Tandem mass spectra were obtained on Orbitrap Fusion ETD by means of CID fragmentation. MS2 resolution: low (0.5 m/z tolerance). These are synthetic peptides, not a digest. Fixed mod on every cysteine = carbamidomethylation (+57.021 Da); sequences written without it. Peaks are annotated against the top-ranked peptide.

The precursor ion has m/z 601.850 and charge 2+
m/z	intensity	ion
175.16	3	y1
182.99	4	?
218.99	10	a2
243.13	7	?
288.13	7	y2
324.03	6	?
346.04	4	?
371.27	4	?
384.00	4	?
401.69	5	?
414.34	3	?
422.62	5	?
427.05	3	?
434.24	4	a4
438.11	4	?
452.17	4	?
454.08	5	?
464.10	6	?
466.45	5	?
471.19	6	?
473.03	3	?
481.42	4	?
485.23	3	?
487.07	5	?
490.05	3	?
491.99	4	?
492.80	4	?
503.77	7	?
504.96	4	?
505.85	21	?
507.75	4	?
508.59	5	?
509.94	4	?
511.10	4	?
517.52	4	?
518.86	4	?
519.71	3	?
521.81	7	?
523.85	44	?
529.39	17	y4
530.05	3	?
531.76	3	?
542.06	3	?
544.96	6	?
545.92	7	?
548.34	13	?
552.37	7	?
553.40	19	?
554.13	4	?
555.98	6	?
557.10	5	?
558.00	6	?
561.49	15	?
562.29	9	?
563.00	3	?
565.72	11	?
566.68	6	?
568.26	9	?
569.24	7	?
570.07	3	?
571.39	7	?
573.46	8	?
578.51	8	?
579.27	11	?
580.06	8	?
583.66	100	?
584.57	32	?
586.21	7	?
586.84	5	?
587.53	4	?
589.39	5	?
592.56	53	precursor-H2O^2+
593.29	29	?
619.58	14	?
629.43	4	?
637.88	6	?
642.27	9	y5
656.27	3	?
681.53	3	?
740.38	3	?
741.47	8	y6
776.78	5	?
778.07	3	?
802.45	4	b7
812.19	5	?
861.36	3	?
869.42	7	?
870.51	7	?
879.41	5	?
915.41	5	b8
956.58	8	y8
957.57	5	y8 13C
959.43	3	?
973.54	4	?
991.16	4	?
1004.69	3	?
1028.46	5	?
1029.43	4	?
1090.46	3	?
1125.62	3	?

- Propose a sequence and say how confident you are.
  M[+15.9949]VSQVLQLLR 99%

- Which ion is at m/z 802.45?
  m/z 802.45 = b7; the first 7 residues (MVSQVLQ), charge 1+.

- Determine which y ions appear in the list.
  y1, y2, y4, y5, y6 and y8.

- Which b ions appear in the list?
  b7 and b8.